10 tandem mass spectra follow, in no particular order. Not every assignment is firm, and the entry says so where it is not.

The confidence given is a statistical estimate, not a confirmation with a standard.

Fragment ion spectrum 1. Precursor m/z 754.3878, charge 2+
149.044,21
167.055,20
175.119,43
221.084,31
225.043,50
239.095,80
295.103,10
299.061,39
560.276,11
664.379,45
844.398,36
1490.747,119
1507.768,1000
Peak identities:
- y1, 175.12
- y5, 664.38
- b7, 844.40
- precursor, 1507.77
First choice: RMQEALDNYVIR
Probability: 0.60
Could also be: none in contention

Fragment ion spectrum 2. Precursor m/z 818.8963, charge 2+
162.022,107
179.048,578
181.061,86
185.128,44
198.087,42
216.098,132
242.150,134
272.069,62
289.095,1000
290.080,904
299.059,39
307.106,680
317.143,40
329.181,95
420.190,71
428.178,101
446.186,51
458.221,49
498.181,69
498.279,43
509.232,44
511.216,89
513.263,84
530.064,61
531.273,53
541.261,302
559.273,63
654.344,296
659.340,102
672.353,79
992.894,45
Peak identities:
- y1, 179.05
- int. AI, 185.13
- int. SQ-18, 198.09
- int. SQ, 216.10
- int. IQ, 242.15
- y2-18, 289.10
- y2-17, 290.08
- y2, 307.11
- int. TGSA, 317.14
- b3, 329.18
- y3, 420.19
- int. SQET, 446.19
- b4, 458.22
- a5, 531.27
- b5-18, 541.26
- b5, 559.27
- b6-18, 654.34
- b6, 672.35
First choice: LSQETIQTTGSAIQC[Carbamidomethyl]
Probability: 0.99
Could also be: none in contention
Calculated monoisotopic mass: 1635.7774 Da | Precursor error: +0.4 ppm | Cleavage: one end was not made by the enzyme

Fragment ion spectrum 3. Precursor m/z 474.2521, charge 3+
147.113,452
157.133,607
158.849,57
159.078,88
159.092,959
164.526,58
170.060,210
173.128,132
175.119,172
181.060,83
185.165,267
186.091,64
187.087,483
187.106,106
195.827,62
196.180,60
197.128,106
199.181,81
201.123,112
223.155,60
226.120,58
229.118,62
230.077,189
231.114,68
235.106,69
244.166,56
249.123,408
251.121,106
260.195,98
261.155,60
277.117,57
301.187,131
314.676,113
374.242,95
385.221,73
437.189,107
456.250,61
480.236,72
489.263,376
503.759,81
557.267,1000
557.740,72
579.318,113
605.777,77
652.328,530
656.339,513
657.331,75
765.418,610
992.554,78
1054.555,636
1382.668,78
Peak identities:
- y1, 147.11
- y2, 260.20
- y3, 374.24
- b7^2+, 385.22
- y4, 489.26
- b5, 557.27
- y5, 652.33
- b6, 656.34
- y6, 765.42
First choice: GDRIDVLYN[Deamidated]NIK
Probability: 0.85
Could also be: GDRIDVLYNN[Deamidated]IK - 0.15
Calculated monoisotopic mass: 1419.7358 Da | Precursor error: -0.9 ppm

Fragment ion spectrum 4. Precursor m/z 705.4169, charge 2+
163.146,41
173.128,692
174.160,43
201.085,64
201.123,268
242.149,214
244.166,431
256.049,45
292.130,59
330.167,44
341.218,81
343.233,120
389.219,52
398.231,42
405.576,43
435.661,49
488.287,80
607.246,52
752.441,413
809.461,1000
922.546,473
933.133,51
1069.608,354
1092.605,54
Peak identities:
- b3, 242.15
- b4, 341.22
- b5, 488.29
- y7, 752.44
- y8, 809.46
- y9, 922.55
- y10, 1069.61
First choice: AGLVFIGPPAQAIR
Probability: 0.90
Could also be: none in contention
Calculated monoisotopic mass: 1408.8191 Da | Precursor error: +0.1 ppm | Cleavage: one end was not made by the enzyme

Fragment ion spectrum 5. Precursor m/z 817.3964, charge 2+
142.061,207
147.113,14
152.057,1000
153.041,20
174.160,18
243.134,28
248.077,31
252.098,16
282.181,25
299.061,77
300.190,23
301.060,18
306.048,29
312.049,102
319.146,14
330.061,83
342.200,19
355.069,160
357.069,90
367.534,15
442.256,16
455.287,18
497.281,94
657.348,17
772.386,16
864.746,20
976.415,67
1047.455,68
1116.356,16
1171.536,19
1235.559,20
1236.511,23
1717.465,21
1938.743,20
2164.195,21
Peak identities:
- y1, 147.11
- b2, 243.13
- b3, 342.20
- b4, 455.29
- y8, 976.42
- y9, 1047.46
First choice: ELVLMAPQTDNC[Carbamidomethyl]NK selected as M+1
Probability: 0.80
Could also be: none in contention

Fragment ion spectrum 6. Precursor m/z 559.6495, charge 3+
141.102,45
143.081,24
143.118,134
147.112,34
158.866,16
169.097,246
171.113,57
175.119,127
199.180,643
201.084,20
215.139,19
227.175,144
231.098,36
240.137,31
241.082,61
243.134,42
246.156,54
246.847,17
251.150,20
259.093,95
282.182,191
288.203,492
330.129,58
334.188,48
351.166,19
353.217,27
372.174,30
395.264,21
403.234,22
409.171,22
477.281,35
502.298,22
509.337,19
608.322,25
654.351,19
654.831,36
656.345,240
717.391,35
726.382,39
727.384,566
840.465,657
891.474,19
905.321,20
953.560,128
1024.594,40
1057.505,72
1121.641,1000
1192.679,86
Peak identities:
- int. AP-28, 141.10
- int. AP, 169.10
- y1, 175.12
- a2, 199.18
- int. IE-28, 215.14
- b2, 227.18
- int. EE-28, 231.10
- int. EE-18, 241.08
- int. IE, 243.13
- int. EE, 259.09
- int. PAI, 282.18
- y2, 288.20
- int. EEA, 330.13
- int. APAI, 353.22
- int. IEE, 372.17
- int. PAII, 395.26
- y8^2+, 477.28
- y5, 656.35
- y6, 727.38
- y7, 840.47
- y8, 953.56
- y9, 1024.59
- y10, 1121.64
- y11, 1192.68
First choice: IIEEAPAIIASSH[Carbamidomethyl]IR
Probability: 0.70
Could also be: none in contention

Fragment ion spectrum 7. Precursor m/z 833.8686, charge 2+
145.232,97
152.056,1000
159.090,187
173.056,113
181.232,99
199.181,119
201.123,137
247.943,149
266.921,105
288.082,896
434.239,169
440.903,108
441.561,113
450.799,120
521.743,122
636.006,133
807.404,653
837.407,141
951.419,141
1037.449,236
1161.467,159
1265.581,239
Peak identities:
- imm(W), 159.09
- b2, 173.06
- b3, 288.08
- y3, 434.24
- y6, 807.40
- y8, 1037.45
First choice: GDDIDIDDPEFWTK selected as M+1
Probability: 0.90
Could also be: none in contention
Calculated monoisotopic mass: 1664.7206 Da

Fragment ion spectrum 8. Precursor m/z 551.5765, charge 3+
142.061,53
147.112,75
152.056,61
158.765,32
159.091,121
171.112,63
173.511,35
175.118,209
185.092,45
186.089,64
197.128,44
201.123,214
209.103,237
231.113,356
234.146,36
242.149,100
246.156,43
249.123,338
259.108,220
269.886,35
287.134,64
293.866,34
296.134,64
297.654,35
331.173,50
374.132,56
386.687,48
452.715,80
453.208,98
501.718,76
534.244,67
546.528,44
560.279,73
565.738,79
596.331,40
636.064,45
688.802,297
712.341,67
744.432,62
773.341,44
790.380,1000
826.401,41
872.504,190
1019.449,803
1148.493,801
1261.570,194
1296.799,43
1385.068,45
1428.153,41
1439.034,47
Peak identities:
- y1, 175.12
- a2, 249.12
- b2-18, 259.11
- y5^2+, 331.17
- b3-18, 374.13
- y6-18^2+, 386.69
- y7^2+, 453.21
- y8-17^2+, 501.72
- y9-18^2+, 565.74
- y11^2+, 688.80
- y6-17, 773.34
- y6, 790.38
- y8, 1019.45
- y9, 1148.49
- y10, 1261.57
First choice: EFDLENN[Deamidated]ESENRR
Probability: 0.80
Could also be: EFDLEN[Deamidated]NESENRR - 0.20

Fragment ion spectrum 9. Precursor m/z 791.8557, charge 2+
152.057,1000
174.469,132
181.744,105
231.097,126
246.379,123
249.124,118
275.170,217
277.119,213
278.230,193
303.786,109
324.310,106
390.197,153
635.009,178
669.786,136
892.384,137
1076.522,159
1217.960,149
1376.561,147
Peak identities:
- a2, 249.12
- y2, 275.17
- b2, 277.12
- y3, 390.20
- y7, 892.38
- y9, 1076.52
First choice: FETEAIENQMN[Deamidated]QK
Probability: 0.80
Could also be: FETEAIEN[Deamidated]QMNQK - 0.05

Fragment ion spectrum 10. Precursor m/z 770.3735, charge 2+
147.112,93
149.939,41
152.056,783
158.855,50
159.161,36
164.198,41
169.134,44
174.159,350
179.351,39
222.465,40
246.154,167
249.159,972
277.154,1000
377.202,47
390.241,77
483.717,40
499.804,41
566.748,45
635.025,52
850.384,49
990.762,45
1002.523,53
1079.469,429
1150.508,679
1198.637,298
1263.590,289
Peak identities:
- y1, 147.11
- a2, 249.16
- b2, 277.15
- y3, 377.20
- b3, 390.24
- y10-18^2+, 566.75
- y9, 1079.47
- y10, 1150.51
- y11, 1263.59
First choice: YLIATQ[Deamidated]DDELTEK
Probability: 0.75
Could also be: none in contention

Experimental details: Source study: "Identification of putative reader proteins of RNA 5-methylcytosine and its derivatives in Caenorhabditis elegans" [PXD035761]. The sample was obtained from Caenorhabditis elegans. Protein digestion was performed with trypsin. Recorded on Q Exactive. These are deconvoluted peaks, so an ion of higher charge, the precursor included, can appear at its 1+ m/z.